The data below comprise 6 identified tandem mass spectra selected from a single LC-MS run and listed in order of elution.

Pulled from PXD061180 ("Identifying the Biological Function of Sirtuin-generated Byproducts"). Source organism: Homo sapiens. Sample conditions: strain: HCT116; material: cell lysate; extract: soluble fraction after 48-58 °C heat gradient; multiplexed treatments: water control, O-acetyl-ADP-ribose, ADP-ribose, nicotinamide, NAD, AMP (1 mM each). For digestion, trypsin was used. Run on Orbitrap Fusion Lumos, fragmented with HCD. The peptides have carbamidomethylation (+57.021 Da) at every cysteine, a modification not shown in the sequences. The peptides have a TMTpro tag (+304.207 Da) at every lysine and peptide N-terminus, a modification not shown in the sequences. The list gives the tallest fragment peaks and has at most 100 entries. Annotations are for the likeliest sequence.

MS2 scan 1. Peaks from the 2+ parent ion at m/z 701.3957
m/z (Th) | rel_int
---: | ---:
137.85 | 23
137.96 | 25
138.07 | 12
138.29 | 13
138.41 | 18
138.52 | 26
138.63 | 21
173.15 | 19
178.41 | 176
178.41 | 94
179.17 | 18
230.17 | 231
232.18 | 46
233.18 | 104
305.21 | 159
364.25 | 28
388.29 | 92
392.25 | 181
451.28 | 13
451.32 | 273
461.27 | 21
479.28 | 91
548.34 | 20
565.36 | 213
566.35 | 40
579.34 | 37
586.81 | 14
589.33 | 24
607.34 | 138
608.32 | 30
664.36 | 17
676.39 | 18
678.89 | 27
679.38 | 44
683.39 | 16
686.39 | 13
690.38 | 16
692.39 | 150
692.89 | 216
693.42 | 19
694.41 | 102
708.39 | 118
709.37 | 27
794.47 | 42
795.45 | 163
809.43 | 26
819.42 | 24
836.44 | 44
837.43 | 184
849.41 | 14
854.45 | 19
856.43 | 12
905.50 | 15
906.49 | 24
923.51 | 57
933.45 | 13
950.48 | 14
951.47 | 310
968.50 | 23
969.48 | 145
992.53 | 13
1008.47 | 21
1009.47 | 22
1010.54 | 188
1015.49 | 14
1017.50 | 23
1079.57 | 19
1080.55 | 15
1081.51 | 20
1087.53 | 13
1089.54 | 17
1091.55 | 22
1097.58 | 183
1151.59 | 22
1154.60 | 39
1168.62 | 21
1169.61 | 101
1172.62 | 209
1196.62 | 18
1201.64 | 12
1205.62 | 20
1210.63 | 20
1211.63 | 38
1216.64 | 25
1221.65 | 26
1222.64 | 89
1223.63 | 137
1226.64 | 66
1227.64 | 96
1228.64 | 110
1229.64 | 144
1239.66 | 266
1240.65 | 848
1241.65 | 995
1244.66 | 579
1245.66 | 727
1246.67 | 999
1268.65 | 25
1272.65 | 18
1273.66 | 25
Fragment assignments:
451.32: y1+ +K
565.36: y2+ +N
694.41: y3+ +Q[Deamidated]
795.45: y4+ +T
923.51: y5+ +Q
1010.54: y6+ +S
392.25: b1+ +S
479.28: b2+ +S
607.34: b3+ +Q
708.39: b4+ +T
837.43: b5+ +Q[Deamidated]
951.47: b6+ +N
548.34: y2-NH3+
676.39: y3-H2O+
905.50: y5-H2O+
906.49: y5-NH3+
992.53: y6-H2O+
461.27: b2-H2O+
589.33: b3-H2O+
690.38: b4-H2O+
819.42: b5-H2O+
933.45: b6-H2O+
364.25: a1+
451.28: a2+
579.34: a3+
809.43: a5+
692.39: prec-H2O++
692.89: prec-NH3++
305.21: cleaved tag
Proposed peptide: SSQTQ[Deamidated]NK
P(correct): 0.98

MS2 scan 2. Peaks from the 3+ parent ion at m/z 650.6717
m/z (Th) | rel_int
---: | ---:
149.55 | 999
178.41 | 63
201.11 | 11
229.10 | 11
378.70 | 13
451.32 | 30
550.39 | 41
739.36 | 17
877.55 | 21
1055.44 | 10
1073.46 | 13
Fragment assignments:
451.32: y1+ +K
550.39: y2+ +V
877.55: y5+ +PMV
739.36: b4+
1073.46: b7+ +CSS
1055.44: b7-H2O+
Proposed peptide: TM[Oxidation]EGCSSPMVVK
P(correct): 0.90

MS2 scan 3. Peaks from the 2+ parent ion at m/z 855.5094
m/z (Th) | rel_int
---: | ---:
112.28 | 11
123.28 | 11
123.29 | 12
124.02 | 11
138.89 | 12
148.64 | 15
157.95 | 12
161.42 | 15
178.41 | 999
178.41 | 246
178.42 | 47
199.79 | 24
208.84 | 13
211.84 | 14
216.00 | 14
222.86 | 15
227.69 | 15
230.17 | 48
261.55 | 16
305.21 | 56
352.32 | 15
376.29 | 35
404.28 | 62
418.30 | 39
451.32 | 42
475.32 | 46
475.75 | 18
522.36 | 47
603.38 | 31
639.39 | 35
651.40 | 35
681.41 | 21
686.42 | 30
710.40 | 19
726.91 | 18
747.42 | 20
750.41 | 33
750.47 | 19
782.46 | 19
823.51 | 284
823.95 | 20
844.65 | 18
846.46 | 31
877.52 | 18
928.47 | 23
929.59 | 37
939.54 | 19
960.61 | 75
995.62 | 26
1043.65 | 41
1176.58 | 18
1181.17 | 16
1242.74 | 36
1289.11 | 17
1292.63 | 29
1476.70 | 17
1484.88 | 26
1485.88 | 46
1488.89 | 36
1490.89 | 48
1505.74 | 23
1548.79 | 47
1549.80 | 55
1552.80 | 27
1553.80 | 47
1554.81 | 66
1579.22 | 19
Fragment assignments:
451.32: y1+ +K
522.36: y2+ +A
651.40: y3+ +E
750.47: y4+ +V
960.61: y6+ +PL
404.28: b1+ +V
475.32: b2+ +A
603.38: b3+ +Q
750.41: b4+ +M[Oxidation]
1043.65: y7-CH4SO+
1242.74: y9-CH4SO+
686.42: b4-CH4SO+
995.62: b7-CH4SO+
376.29: a1+
823.51: prec-CH4SO++
305.21: cleaved tag
Proposed peptide: VAQM[Oxidation]PLVEAK
P(correct): 0.90

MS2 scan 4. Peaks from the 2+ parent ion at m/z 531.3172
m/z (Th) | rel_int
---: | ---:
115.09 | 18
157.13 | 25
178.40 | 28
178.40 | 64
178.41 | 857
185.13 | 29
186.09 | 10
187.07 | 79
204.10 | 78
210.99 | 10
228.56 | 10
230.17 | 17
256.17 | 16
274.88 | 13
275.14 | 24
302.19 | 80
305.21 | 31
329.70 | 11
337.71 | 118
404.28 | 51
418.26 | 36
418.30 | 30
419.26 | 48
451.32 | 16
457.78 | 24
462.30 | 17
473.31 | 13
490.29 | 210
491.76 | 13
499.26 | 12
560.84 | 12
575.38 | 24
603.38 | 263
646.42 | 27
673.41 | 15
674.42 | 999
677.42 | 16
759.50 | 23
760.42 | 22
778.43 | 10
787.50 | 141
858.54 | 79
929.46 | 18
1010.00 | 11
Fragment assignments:
204.10: y2+ +AN
275.14: y3+ +A
419.26: b1+ +N
490.29: b2+ +A
603.38: b3+ +L
674.42: b4+ +A
787.50: b5+ +I
858.54: b6+ +A
186.09: y2-H2O+
187.07: y2-NH3+
462.30: a2+
575.38: a3+
646.42: a4+
759.50: a5+
157.13: AL-CO internal
185.13: AL internal
256.17: ALA internal
305.21: cleaved tag
Proposed peptide: NALAIAAN
P(correct): 0.99

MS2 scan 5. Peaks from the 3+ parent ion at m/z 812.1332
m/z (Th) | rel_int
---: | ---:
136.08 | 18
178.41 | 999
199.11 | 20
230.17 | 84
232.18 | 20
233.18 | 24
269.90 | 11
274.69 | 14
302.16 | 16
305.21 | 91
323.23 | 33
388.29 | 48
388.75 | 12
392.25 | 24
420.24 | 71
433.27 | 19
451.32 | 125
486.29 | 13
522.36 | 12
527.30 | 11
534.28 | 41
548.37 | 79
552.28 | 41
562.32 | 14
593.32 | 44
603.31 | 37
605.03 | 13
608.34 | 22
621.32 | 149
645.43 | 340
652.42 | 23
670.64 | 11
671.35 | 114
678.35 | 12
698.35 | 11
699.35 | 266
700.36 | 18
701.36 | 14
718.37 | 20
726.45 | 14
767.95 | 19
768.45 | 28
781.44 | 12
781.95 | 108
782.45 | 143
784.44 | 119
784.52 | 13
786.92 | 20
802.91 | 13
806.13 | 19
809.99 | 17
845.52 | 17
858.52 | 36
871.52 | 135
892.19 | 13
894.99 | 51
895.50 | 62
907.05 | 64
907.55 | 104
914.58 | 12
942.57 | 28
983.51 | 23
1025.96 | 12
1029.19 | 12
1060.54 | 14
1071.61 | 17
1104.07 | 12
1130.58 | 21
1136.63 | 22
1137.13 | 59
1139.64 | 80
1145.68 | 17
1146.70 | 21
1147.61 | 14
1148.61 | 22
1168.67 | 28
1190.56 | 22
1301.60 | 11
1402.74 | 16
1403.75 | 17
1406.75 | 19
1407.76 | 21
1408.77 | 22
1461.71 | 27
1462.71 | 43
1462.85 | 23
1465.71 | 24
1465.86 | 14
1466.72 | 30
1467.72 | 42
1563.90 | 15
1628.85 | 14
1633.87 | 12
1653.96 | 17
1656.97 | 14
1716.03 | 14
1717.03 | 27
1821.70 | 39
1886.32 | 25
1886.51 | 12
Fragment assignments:
451.32: y1+ +K
548.37: y2+ +P
274.69: y2++
645.43: y3+ +P
871.52: y5+ +PE
652.42: y6++ +K
809.99: y9++ +PAF
1716.03: y10+ +P
858.52: y10++
907.05: y11++ +P
605.03: y11+++
420.24: b1+ +D
534.28: b2+ +N
621.32: b3+ +S
718.37: b4+ +P
983.51: b7+ +PPA
1130.58: b8+ +F
781.95: b9++ +K
894.99: b11++ +PE
603.31: b3-H2O+
700.36: b4-H2O+
392.25: a1+
593.32: a3+
806.13: prec-NH3+++
845.52: PPAFK internal
942.57: PPPAFK internal
305.21: cleaved tag
782.45: b9++ isotope
895.50: b11++ isotope
907.55: y11++ isotope
1717.03: y10+ isotope
Proposed peptide: DNSPPPAFKPEPPK with an M+1 precursor
P(correct): 0.90

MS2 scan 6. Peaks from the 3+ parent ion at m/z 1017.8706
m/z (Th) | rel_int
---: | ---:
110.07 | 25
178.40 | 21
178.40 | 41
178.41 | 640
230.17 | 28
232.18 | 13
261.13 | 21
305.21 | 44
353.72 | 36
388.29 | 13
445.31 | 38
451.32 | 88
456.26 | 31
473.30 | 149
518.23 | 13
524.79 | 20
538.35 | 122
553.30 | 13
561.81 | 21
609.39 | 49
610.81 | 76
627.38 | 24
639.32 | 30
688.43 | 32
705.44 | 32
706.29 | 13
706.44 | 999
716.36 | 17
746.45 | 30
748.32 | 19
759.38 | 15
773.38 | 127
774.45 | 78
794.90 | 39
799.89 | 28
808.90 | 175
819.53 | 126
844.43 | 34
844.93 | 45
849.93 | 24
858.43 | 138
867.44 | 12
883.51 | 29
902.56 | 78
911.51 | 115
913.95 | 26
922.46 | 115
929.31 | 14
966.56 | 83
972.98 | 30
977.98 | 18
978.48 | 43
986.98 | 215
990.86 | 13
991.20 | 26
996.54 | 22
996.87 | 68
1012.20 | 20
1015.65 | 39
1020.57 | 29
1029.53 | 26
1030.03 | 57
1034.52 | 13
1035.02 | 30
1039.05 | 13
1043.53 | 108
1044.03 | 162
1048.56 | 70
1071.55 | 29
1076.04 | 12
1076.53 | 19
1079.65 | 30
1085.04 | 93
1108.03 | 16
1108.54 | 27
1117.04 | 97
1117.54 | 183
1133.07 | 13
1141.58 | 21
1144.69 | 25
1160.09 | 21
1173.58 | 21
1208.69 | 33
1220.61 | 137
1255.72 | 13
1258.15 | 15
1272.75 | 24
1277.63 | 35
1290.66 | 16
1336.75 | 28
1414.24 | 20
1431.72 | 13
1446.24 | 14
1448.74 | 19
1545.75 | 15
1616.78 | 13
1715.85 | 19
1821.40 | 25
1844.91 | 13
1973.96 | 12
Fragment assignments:
451.32: y1+ +K
538.35: y2+ +S
609.39: y3+ +A
706.44: y4+ +P
353.72: y4++
819.53: y5+ +I
966.56: y6+ +M[Oxidation]
1079.65: y7+ +I
1208.69: y8+ +E
1336.75: y9+ +Q
473.30: b2+ +PA
627.38: b4+ +PG
774.45: b5+ +F
911.51: b6+ +H
456.26: b6++
1048.56: b7+ +H
524.79: b7++
553.30: b8++ +G
1220.61: b9+ +D
610.81: b9++
1277.63: b10+ +G
639.32: b10++
1431.72: b12+ +PG
716.36: b12++
1545.75: b13+ +N
773.38: b13++
1616.78: b14+ +A
808.90: b14++
1715.85: b15+ +V
858.43: b15++
922.46: b16++ +Q
986.98: b17++ +E
1043.53: b18++ +I
1117.04: b19++ +M[Oxidation]
1173.58: b20++ +I
688.43: y4-H2O+
902.56: y6-CH4SO+
1015.65: y7-CH4SO+
1144.69: y8-CH4SO+
1272.75: y9-CH4SO+
799.89: b14-H2O++
849.93: b15-NH3++
913.95: b16-NH3++
977.98: b17-H2O++
978.48: b17-NH3++
1034.52: b18-H2O++
1035.02: b18-NH3++
1108.03: b19-H2O++
1108.54: b19-NH3++
445.31: a2+
746.45: a5+
883.51: a6+
1020.57: a7+
996.54: prec-CH4SO+++
1012.20: prec-NH3+++
261.13: IM[Oxidation] internal
518.23: QEIM[Oxidation] internal
110.07: H immonium
305.21: cleaved tag
996.87: prec-CH4SO+++ isotope
1044.03: b18++ isotope
1117.54: b19++ isotope
Proposed peptide: PAPGFHHGDGPGNAVQEIM[Oxidation]IPASK
P(correct): 0.99